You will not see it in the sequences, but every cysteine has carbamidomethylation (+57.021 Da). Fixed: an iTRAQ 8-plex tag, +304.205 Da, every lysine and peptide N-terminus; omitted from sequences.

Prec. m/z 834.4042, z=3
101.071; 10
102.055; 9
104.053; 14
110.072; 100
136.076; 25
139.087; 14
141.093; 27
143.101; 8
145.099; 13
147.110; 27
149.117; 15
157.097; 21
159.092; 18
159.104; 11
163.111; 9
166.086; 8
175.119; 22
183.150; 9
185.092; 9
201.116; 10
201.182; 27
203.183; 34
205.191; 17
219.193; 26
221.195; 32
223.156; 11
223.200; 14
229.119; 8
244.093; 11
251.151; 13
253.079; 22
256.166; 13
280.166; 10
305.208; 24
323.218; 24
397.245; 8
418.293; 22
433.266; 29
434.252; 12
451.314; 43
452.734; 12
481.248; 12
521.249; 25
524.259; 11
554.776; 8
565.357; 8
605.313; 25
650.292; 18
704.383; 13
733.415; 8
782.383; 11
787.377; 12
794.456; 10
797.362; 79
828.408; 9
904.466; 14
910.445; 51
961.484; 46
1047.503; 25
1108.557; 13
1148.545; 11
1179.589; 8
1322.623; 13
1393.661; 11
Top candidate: QGDVEAGFASSTHIFEGAMSR
Conf.: 99%
Mods: only the fixed ones
Elemental formula: C100[13C]7H165N30[15N]O36S
Calculated monoisotopic mass: 2500.1959 Da
Error: -2.1 ppm
Intensity explained: 49%
Bonds covered: 14 of 20
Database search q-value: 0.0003
Protein match: Putative xanthine dehydrogenase-like (C7M84_017828, A0A3R7LTW6)
Location: 1499-1519
Precursor neutral mass: 2500.191 Da
Order not shown by the fragments: G2-D3, E5-A6, G17-S20
Ion assignments: 110.072 = immonium H, 797.362 = y7, 910.445 = y8, 961.484 = b7, 433.266 = b1, 521.249 = y5, 1047.503 = y9, 605.313 = b3, 175.119 = y1, 650.292 = y6, 904.466 = b6, 104.053 = immonium M, 704.383 = b4, 251.151 = int(HI), 1322.623 = y12, 1108.557 = b8, 787.377 = b13-H2O^2, 1148.545 = y10, 524.259 = y9^2, 1393.661 = y13, 223.156 = int(HI-CO), 101.071 = immonium Q, 828.408 = precursor-H2O^3, 102.055 = immonium E, 1179.589 = b9, 229.119 = int(VE)

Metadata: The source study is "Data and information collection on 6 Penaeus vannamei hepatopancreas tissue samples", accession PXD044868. Sampled organism(s): Penaeus vannamei. Recorded for this sample: material: hepatopancreas; treatment: white spot syndrome virus infection; time: 12 h post infection. Digestion of the proteins employed trypsin. Data were collected on Q Exactive HF.